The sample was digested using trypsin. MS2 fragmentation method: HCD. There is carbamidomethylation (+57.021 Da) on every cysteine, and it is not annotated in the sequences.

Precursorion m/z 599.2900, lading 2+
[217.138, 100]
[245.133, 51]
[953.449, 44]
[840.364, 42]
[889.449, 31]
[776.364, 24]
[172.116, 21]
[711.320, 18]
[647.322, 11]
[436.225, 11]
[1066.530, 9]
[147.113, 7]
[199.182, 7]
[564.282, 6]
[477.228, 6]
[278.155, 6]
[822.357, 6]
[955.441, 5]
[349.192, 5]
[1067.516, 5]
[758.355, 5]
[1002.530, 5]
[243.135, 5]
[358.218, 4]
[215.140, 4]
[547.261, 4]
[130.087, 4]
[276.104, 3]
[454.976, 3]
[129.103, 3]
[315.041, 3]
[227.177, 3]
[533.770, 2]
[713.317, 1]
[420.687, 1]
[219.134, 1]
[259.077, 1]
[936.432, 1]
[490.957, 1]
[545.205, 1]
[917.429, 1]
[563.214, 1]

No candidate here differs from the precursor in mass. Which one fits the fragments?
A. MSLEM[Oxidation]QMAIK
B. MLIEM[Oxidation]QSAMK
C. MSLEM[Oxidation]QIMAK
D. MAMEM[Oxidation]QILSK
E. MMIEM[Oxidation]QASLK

Answer: B
Matched b and y fragment ions: 3 for A, 14 for B, 4 for C, 3 for D and 3 for E.

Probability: 0.99
Annotation: 147.11 = y_1; 278.16 = y_2; 349.19 = y_3; 436.23 = y_4; 564.28 = y_5; 711.32 = y_6; 840.36 = y_7; 420.69 = y_7(2+); 953.45 = y_8; 477.23 = y_8(2+); 1066.53 = y_9; 533.77 = y_9(2+); 245.13 = b_2; 358.22 = b_3; 129.10 = y_1-H2O; 130.09 = y_1-NH3; 547.26 = y_5-NH3; 647.32 = y_6-CH4SO; 776.36 = y_7-CH4SO; 822.36 = y_7-H2O; 889.45 = y_8-CH4SO; 1002.53 = y_9-CH4SO; 217.14 = a_2; 199.18 = internal-LI-CO; 215.14 = internal-IE-CO; 227.18 = internal-LI; 243.14 = internal-IE; 276.10 = internal-M[Oxidation]Q